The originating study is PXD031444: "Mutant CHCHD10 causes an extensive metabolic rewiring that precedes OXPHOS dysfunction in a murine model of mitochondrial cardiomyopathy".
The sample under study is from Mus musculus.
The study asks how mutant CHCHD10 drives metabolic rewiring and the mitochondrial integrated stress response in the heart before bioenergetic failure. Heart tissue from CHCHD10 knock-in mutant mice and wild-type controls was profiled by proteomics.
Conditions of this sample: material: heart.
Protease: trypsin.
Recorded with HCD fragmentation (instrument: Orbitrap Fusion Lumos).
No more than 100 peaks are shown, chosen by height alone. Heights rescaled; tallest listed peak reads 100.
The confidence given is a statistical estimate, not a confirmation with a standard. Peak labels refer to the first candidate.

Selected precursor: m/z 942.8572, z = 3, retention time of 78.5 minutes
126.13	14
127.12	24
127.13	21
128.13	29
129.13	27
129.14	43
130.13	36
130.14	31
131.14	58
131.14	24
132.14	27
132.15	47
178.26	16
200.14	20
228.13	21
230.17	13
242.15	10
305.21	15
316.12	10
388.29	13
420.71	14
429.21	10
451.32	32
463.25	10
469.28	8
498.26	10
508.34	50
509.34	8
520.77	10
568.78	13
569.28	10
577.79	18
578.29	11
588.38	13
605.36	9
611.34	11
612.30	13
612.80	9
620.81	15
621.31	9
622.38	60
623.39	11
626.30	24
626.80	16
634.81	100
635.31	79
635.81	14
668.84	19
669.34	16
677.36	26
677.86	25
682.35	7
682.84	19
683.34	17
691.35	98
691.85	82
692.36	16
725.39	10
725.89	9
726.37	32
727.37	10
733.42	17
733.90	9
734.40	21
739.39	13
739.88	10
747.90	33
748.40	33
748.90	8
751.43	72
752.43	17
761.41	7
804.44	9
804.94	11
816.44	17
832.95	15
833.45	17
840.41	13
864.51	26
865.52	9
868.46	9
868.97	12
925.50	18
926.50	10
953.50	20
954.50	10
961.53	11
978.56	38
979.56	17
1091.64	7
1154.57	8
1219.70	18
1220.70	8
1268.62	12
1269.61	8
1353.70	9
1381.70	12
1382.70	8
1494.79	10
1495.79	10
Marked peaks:
* 451.32 = y1
* 508.34 = y2
* 622.38 = y3
* 751.43 = y4
* 864.51 = y5
* 978.56 = y6
* 1091.64 = y7
* 1219.70 = y9
* 498.26 = b4
* 611.34 = b5
* 726.37 = b6
* 840.41 = b7
* 420.71 = b7²⁺
* 953.50 = b8
* 520.77 = b9²⁺
* 1154.57 = b10
* 577.79 = b10²⁺
* 1268.62 = b11
* 634.81 = b11²⁺
* 1381.70 = b12
* 691.35 = b12²⁺
* 1494.79 = b13
* 747.90 = b13²⁺
* 804.44 = b14²⁺
* 832.95 = b15²⁺
* 868.46 = b16²⁺
* 605.36 = y3-NH3
* 733.42 = y4-H2O
* 734.40 = y4-NH3
* 961.53 = y6-NH3
* 568.78 = b10-H2O²⁺
* 626.30 = b11-NH3²⁺
* 682.35 = b12-H2O²⁺
* 682.84 = b12-NH3²⁺
* 739.39 = b13-NH3²⁺
* 925.50 = a8
* 1353.70 = a12
* 200.14 = int. NI-CO
* 228.13 = int. NI
* 242.15 = int. IGA
* 316.12 = int. SNN
* 429.21 = int. NISN
* 305.21 = cleaved tag
* 126.13 = reporter
* 127.12 = reporter
* 127.13 = reporter
* 128.13 = reporter
* 129.13 = reporter
* 129.14 = reporter
* 130.13 = reporter
* 130.14 = reporter
* 131.14 = reporter
* 131.14 = reporter
* 132.14 = reporter
* 132.15 = reporter
* 509.34 = y2 iso1
* 569.28 = b10-H2O²⁺ iso1
* 578.29 = b10²⁺ iso1
* 623.39 = y3 iso1
* 626.80 = b11-NH3²⁺ iso1
* 635.31 = b11²⁺ iso1
* 635.81 = b11²⁺ iso2
* 683.34 = b12-NH3²⁺ iso1
* 691.85 = b12²⁺ iso1
* 692.36 = b12²⁺ iso2
* 727.37 = b6 iso1
* 739.88 = b13-NH3²⁺ iso1
* 748.40 = b13²⁺ iso1
* 748.90 = b13²⁺ iso2
* 752.43 = y4 iso1
* 804.94 = b14²⁺ iso1
* 833.45 = b15²⁺ iso1
* 865.52 = y5 iso1
* 868.97 = b16²⁺ iso1
* 926.50 = a8 iso1
* 954.50 = b8 iso1
* 979.56 = y6 iso1
* 1220.70 = y9 iso1
* 1269.61 = b11 iso1
* 1382.70 = b12 iso1
* 1495.79 = b13 iso1
Ranking:
1. FRGHLDNISNNLLIGAINIENGK[TMTpro] [0.99]
PTMs: a TMTpro tag on K23; Elemental formula: C118[13C]7H205N35[15N]2O37; Calculated monoisotopic mass: 2825.5473 Da; Matched intensity: 88%; Bond coverage: 19 of 22; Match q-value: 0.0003; Source protein: Aconitate hydratase, mitochondrial (Aco2, Q99KI0); Protein positions: 606-628; Taxon: Mus musculus; Residues whose order the peaks leave open: F1-H4